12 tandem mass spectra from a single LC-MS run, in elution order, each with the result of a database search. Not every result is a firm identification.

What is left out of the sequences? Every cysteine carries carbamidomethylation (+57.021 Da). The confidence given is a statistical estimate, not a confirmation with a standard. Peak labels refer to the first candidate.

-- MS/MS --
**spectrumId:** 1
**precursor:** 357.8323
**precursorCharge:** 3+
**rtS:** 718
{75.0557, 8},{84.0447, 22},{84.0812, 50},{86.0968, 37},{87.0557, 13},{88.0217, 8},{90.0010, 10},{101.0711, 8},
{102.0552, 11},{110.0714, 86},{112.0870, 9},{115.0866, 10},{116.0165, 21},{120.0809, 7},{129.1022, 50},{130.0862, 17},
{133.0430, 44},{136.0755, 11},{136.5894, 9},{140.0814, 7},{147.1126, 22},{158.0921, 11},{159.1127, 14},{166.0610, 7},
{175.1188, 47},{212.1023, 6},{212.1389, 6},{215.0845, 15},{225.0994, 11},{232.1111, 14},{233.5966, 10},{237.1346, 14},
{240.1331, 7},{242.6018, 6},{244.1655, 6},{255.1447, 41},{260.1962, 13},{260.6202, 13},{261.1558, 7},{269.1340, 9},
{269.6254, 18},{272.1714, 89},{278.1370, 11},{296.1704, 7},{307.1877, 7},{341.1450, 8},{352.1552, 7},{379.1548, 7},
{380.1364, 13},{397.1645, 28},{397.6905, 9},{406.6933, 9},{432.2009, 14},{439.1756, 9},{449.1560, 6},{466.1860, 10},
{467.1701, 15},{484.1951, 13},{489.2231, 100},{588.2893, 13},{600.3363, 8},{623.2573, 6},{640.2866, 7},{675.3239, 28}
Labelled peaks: 110.0714 is imm. H, 112.0870 is imm. R-NH3, 133.0430 is a1, 136.5894 is y2^2, 158.0921 is y1-NH3, 175.1188 is y1, 225.0994 is HS internal, 232.1111 is a2, 233.5966 is b4-H2O^2, 237.1346 is VH internal, 242.6018 is b4^2, 255.1447 is y2-NH3, 272.1714 is y2, 352.1552 is precursor-NH3^3, 379.1548 is b3-H2O, 397.1645 is b3, 397.6905 is y7-H2O^2, 406.6933 is y7^2, 432.2009 is y3, 466.1860 is b4-H2O, 484.1951 is b4, 489.2231 is y4, 588.2893 is y5, 640.2866 is b6, 675.3239 is y6
Peptide matches:
  CVHSVGCPR: 99%
Modifications: only the fixed ones | Organism: Mytilus edulis | Precursor neutral mass: 1070.475 Da | Order not shown by the fragments: C1-V2

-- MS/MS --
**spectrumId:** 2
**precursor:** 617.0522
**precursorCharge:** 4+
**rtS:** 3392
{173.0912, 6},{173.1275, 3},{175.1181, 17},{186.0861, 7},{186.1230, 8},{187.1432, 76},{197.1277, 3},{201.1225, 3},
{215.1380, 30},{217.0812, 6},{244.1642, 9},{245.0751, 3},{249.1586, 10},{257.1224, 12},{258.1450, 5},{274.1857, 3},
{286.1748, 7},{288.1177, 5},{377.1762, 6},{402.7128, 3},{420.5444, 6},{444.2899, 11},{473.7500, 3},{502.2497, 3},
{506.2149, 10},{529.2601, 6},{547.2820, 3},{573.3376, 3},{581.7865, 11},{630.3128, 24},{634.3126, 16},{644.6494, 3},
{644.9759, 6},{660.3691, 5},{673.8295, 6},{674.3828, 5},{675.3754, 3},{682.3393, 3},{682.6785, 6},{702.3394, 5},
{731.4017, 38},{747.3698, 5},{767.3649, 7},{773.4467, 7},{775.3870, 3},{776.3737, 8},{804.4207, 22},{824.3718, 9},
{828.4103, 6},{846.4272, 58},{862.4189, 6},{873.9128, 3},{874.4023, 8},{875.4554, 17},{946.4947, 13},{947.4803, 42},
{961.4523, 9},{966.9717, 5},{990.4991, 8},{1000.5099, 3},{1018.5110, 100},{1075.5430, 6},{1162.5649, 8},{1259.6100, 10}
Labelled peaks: 175.1181 is y1, 257.1224 is b3, 288.1177 is SEA internal, 377.1762 is y3, 402.7128 is y7^2, 420.5444 is y12^3, 473.7500 is y9^2, 506.2149 is y4, 529.2601 is y10-H2O^2, 581.7865 is y11^2, 630.3128 is y12^2, 634.3126 is y5, 644.6494 is y19^3, 673.8295 is y13^2, 682.3393 is y20^3, 682.6785 is y20^3 isotope, 702.3394 is y14^2, 804.4207 is y7, 824.3718 is y16^2, 873.9128 is y17^2, 875.4554 is y8, 946.4947 is y9, 1075.5430 is y10, 1162.5649 is y11, 1259.6100 is y12
Peptide matches:
  AGQYIGKVDEGSPSEAAGLKESDR selected as M+1: 98%
Modifications: none | Precursor neutral mass: 2464.180 Da (M+1 peak) | Order not shown by the fragments: A1-Q3, G6-K7, D9-E10, G18-L19, S22-D23

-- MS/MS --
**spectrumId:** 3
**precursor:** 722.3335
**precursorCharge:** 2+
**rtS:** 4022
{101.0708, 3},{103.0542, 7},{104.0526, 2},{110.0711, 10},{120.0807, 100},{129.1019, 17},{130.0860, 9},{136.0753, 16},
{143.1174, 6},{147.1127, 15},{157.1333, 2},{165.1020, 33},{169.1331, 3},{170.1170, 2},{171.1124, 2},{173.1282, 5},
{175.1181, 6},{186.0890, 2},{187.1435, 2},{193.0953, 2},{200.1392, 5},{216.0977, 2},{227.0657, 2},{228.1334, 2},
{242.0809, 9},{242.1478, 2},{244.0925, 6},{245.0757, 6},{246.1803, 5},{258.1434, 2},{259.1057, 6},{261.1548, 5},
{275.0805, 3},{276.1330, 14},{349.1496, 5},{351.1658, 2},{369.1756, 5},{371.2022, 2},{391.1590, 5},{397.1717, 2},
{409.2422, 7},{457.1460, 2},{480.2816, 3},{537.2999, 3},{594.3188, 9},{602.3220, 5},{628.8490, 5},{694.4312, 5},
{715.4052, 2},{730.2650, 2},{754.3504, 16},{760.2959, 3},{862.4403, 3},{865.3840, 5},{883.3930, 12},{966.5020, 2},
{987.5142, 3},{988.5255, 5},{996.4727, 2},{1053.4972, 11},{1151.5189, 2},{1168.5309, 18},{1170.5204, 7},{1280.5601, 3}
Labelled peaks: 101.0708 is imm. Q, 120.0807 is imm. F, 129.1019 is y1-H2O, 130.0860 is y1-NH3, 136.0753 is imm. Y, 143.1174 is GL-CO internal, 147.1127 is y1, 171.1124 is GL internal, 216.0977 is QN[Deamidated]-CO internal, 244.0925 is QN[Deamidated] internal, 246.1803 is y2, 259.1057 is b2-NH3, 275.0805 is CGG internal, 276.1330 is b2, 349.1496 is GGAY internal, 391.1590 is b3, 409.2422 is y3, 480.2816 is y4, 537.2999 is y5, 594.3188 is y6, 754.3504 is y7, 865.3840 is y8-H2O, 883.3930 is y8, 996.4727 is y9, 1053.4972 is y10, 1168.5309 is y11
Peptide matches:
  FQN[Deamidated]GLECGGAYVK: 90%
Modifications: deamidation on N3 | Organism: Mytilus edulis | Precursor neutral mass: 1442.652 Da | Order not shown by the fragments: F1-Q2

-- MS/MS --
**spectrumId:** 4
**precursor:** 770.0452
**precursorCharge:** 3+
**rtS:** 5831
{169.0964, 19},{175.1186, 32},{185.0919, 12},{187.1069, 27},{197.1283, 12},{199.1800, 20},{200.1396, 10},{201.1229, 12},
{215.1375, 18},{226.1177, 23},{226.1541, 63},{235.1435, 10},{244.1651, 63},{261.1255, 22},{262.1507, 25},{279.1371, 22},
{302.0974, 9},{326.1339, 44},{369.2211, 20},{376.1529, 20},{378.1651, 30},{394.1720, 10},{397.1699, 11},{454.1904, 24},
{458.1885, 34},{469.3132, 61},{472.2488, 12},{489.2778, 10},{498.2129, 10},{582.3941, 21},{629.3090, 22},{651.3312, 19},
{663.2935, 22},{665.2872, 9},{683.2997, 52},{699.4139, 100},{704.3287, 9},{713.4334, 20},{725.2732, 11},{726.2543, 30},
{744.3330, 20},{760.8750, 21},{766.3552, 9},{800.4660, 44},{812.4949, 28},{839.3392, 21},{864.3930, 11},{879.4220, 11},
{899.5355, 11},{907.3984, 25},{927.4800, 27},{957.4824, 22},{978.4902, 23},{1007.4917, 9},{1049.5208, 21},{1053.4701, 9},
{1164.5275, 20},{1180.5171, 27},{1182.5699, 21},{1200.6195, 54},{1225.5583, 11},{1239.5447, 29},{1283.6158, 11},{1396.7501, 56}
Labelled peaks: 175.1186 is y1, 369.2211 is y3, 629.3090 is y5, 651.3312 is b11^2, 744.3330 is y6, 907.3984 is y7
Peptide matches:
  KKPNPEMLFTDVYDEMPPR selected as M+1: 85%
Modifications: none | Organism: Mytilus edulis | Precursor neutral mass: 2307.114 Da (M+1 peak) | Order not shown by the fragments: K1-D11, E15-M16

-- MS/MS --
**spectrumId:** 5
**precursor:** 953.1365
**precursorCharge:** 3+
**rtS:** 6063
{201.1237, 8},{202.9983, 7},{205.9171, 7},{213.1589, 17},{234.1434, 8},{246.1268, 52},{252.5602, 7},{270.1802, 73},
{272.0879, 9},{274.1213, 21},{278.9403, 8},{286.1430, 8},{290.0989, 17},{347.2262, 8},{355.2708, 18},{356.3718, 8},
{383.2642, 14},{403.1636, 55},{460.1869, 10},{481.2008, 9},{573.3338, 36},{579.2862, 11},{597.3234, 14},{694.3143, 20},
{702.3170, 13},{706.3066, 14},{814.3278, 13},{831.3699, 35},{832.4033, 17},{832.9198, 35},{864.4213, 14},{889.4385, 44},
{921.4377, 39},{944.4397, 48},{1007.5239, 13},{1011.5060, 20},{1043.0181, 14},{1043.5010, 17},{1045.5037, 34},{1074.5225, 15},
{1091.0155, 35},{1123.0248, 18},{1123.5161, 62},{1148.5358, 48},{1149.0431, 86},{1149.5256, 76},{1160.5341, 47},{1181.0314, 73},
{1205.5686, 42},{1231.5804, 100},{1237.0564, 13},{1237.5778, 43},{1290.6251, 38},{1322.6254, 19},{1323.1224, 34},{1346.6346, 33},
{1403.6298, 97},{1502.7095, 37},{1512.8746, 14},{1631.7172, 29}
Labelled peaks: 213.1589 is b2, 270.1802 is b3, 355.2708 is a4, 383.2642 is b4, 573.3338 is y5, 864.4213 is y15^2, 1043.5010 is y19^2, 1123.5161 is y20^2, 1181.0314 is y21^2, 1205.5686 is y22-CH4SO^2, 1237.5778 is y22^2, 1290.6251 is y24-CH4SO^2, 1322.6254 is y24^2, 1323.1224 is y24^2 isotope
Peptide matches:
  LVGLLDCGSVN[Deamidated]GPM[Oxidation]NPEIERDVEVAR selected as M+1: 90%
Modifications: deamidation on N11 and oxidation on M14 | Organism: Mytilus edulis | Precursor neutral mass: 2856.388 Da (M+1 peak) | Order not shown by the fragments: L1-V2, G8-N11, G12-D21, V22-R26

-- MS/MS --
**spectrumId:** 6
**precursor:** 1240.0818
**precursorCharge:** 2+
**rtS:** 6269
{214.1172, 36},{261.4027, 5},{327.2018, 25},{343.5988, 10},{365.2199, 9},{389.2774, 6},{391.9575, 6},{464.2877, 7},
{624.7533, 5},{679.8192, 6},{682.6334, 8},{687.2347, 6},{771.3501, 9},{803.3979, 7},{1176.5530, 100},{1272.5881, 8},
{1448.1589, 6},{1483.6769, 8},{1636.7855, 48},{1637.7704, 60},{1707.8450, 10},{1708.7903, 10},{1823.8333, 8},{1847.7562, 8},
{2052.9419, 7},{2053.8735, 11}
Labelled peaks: 214.1172 is b2, 327.2018 is b3, 365.2199 is y3, 464.2877 is y4, 771.3501 is b7, 803.3979 is y7, 1272.5881 is b12, 1483.6769 is y12, 1637.7704 is y14, 1708.7903 is y15, 1823.8333 is y16, 2053.8735 is y18
Peptide matches:
  VNIVDDDAPGEFQFQ[Deamidated]DSHVFAK: 50%
  VNIVDDDAPGEFQ[Deamidated]FQDSHVFAK: 35%
  VNIVDDDAPGEFQFQDSHVFAK selected as M+1: 10%
Organism: Mytilus edulis | Precursor neutral mass: 2478.149 Da

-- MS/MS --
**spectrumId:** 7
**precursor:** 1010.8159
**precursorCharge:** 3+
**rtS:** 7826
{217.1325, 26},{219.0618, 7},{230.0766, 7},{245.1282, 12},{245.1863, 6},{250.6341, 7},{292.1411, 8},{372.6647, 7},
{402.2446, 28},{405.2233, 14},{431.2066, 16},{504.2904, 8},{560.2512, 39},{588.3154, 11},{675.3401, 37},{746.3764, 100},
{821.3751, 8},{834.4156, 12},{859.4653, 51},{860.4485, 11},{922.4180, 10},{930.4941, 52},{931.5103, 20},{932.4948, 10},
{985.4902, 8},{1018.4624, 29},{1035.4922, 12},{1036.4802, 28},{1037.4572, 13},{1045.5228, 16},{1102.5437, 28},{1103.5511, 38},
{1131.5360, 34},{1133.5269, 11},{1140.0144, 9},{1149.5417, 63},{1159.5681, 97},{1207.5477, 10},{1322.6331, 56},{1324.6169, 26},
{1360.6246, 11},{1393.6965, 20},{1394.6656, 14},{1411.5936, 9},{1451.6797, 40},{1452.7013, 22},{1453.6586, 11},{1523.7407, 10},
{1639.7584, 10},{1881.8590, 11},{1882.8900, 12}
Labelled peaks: 217.1325 is PF-CO internal, 230.0766 is DN internal, 245.1282 is PF internal, 292.1411 is b3, 402.2446 is y3, 405.2233 is b4, 431.2066 is PFW internal, 504.2904 is b5, 560.2512 is PFWE internal, 588.3154 is y5, 675.3401 is y6, 746.3764 is y7, 834.4156 is b8, 859.4653 is y8, 930.4941 is y9, 1018.4624 is b10-H2O, 1036.4802 is b10, 1045.5228 is y10, 1102.5437 is y11, 1103.5511 is y11 isotope, 1131.5360 is b11-H2O, 1149.5417 is b11, 1159.5681 is y12, 1322.6331 is y13, 1393.6965 is b13, 1451.6797 is y14, 1881.8590 is y17
Peptide matches:
  GPHLVQSDN[Deamidated]SIPFWEYGGDAIASADNIR: 85%
  GPHLVQ[Deamidated]SDNSIPFWEYGGDAIASADNIR: 10%
These differ only in where the modification sits.
Modifications: deamidation on N9 | Precursor neutral mass: 3029.426 Da | Order not shown by the fragments: G1-H3, Q6-D8, N9-S10, P12-F13, A24-D25, N26-R28

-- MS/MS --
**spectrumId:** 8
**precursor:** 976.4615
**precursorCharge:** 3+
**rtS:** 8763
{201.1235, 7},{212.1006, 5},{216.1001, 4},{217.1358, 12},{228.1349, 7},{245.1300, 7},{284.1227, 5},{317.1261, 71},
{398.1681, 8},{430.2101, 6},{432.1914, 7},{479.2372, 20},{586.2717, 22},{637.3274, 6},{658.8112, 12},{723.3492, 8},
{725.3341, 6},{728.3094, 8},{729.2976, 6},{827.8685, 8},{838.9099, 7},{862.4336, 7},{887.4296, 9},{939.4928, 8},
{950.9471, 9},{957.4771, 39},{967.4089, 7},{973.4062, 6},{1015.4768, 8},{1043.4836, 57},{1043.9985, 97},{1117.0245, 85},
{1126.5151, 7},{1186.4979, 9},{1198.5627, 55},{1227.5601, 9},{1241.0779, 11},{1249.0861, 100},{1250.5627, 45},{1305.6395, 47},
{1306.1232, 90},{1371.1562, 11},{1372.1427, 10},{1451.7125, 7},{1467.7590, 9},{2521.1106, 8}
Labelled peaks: 217.1358 is MI-CO internal, 228.1349 is QV internal, 245.1300 is MI internal, 317.1261 is b3, 430.2101 is b4, 479.2372 is y8^2, 586.2717 is y5, 658.8112 is y11^2, 723.3492 is y12^2, 950.9471 is y16^2, 957.4771 is y8, 1043.4836 is y18^2, 1117.0245 is y19^2, 1186.4979 is y10-NH3, 1198.5627 is y20^2, 1249.0861 is y21^2, 1305.6395 is y22^2, 1371.1562 is y23^2
Peptide matches:
  NAMITYFGQQVVEEIMDSQRPGCPR selected as M+1: 90%
Modifications: only the fixed ones | Organism: Mytilus edulis | Precursor neutral mass: 2926.363 Da (M+1 peak) | Order not shown by the fragments: N1-A2, G8-Q9, Q10-E13, I15-D17, S18-R20, P21-R25

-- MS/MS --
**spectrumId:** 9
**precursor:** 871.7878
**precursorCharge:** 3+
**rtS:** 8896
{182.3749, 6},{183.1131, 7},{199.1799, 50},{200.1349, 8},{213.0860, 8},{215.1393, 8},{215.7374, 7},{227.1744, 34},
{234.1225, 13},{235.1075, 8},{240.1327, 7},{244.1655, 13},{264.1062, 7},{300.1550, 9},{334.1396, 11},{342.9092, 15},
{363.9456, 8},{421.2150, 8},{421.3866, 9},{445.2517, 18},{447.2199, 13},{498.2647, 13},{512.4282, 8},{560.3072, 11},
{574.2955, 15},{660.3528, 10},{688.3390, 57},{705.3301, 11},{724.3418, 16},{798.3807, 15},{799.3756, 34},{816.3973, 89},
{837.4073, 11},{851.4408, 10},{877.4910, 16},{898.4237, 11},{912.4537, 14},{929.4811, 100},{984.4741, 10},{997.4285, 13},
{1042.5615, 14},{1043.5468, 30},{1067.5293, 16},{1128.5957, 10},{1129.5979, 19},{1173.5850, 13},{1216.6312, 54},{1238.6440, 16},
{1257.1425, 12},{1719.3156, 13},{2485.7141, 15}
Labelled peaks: 199.1799 is a2, 215.1393 is TL internal, 227.1744 is b2, 235.1075 is AY internal, 334.1396 is FDA internal, 445.2517 is y4, 560.3072 is b5, 574.2955 is y5, 688.3390 is y6, 798.3807 is y7-H2O, 799.3756 is y7-NH3, 816.3973 is y7, 912.4537 is y8-NH3, 929.4811 is y8, 1042.5615 is y9, 1129.5979 is y10, 1216.6312 is y11
Peptide matches:
  LIFDAYQTATGTLSSILQNEQAAR selected as M+2: 90%
Modifications: none | Organism: Mytilus edulis | Precursor neutral mass: 2612.342 Da (M+2 peak) | Order not shown by the fragments: F3-A5, Y6-L13, Q21-R24

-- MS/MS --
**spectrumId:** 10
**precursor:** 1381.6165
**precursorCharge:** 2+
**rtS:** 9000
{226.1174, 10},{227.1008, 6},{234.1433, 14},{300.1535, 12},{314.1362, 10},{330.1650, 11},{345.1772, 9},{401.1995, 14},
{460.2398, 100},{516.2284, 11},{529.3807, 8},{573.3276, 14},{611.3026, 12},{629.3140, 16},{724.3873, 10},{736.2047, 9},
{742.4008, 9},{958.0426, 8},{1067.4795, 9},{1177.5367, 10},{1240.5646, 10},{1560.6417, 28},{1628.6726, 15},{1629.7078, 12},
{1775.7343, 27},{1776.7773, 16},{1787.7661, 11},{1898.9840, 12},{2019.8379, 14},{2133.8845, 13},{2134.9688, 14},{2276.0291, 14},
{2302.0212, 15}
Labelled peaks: 227.1008 is PE internal, 234.1433 is y2, 300.1535 is b3, 314.1362 is PES internal, 330.1650 is LTD internal, 345.1772 is y3-H2O, 401.1995 is b4, 460.2398 is y4, 516.2284 is b5, 573.3276 is y5, 611.3026 is b6-H2O, 629.3140 is b6, 724.3873 is b7-H2O, 742.4008 is b7, 1240.5646 is y11, 1628.6726 is y15, 1787.7661 is b16, 2019.8379 is y18, 2302.0212 is b21
Peptide matches:
  DALTDLLDEFGTDDHEGQSELPESK selected as M+1: 90%
Modifications: none | Organism: Mytilus edulis | Precursor neutral mass: 2761.218 Da (M+1 peak) | Order not shown by the fragments: D1-L3, D8-F10, G11-D14, H15-E16, G17-E20, P22-E23, S24-K25

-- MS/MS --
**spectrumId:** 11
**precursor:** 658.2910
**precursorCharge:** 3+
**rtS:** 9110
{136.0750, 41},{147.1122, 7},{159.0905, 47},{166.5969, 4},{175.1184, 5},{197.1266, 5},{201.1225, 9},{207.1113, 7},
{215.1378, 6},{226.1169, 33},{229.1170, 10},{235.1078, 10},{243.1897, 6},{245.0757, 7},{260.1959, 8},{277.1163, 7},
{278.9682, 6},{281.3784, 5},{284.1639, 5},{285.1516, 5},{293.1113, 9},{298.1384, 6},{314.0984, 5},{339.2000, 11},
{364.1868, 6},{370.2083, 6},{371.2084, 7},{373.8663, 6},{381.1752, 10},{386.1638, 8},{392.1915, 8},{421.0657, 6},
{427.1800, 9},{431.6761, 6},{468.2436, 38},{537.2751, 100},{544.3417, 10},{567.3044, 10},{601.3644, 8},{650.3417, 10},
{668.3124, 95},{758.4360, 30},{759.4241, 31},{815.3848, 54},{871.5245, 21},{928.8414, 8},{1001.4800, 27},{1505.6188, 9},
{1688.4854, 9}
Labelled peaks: 136.0750 is imm. Y, 159.0905 is imm. W, 175.1184 is y1, 201.1225 is SL internal, 207.1113 is YA-CO internal, 235.1078 is YA internal, 245.0757 is b2, 293.1113 is YE internal, 314.0984 is b3-H2O, 364.1868 is SLY internal, 392.1915 is y3-NH3, 427.1800 is b4-H2O, 537.2751 is y5, 668.3124 is y6, 815.3848 is y7
Peptide matches:
  EDSLYAYEWFMGAFSR selected as M+1: 90%
Modifications: none | Organism: Mytilus edulis | Precursor neutral mass: 1971.851 Da (M+1 peak) | Order not shown by the fragments: E1-D2, S3-W9, G12-S15

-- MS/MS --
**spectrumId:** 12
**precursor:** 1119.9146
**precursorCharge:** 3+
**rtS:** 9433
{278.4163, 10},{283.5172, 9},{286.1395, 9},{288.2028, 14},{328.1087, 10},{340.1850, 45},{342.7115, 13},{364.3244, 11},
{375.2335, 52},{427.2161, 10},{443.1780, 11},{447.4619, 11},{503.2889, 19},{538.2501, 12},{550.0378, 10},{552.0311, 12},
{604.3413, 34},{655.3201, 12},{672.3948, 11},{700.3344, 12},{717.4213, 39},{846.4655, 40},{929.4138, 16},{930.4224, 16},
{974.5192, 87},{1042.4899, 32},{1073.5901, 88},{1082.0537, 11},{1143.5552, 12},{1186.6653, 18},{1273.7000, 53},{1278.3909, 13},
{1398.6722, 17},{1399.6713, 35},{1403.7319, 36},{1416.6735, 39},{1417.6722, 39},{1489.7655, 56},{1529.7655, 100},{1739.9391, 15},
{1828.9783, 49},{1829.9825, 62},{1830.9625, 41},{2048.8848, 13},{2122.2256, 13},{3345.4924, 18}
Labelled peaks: 288.2028 is y2, 340.1850 is LPE internal, 375.2335 is y3, 427.2161 is PELS internal, 503.2889 is y4, 604.3413 is y5, 700.3344 is b13-NH3^2, 717.4213 is y6, 846.4655 is y7, 929.4138 is b8, 930.4224 is b8 isotope, 974.5192 is y8, 1042.4899 is b9, 1073.5901 is y9, 1143.5552 is b10, 1186.6653 is y10, 1273.7000 is y11, 1398.6722 is b13-H2O, 1399.6713 is b13-NH3, 1416.6735 is b13, 1417.6722 is b13 isotope, 1489.7655 is y13, 1529.7655 is b14, 1828.9783 is y16, 1829.9825 is y16 isotope
Peptide matches:
  N[Deamidated]GFPLDHFITTTALPELSESLVQELTQSIR: 85%
Modifications: deamidation on N1 | Precursor neutral mass: 3356.722 Da | Order not shown by the fragments: N1-F8, T11-A13, P15-L17, S18-E19, I29-R30

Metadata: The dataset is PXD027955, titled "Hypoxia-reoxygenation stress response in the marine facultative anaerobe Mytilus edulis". The sample originates from Mytilus edulis. Recorded for this sample: material: digestive gland mitochondria; extract: phosphoprotein enrichment; treatment: hypoxia-reoxygenation (10 min anoxia, 15 min reoxygenation). The protein sample was treated with trypsin for digestion. Source instrument: Q Exactive.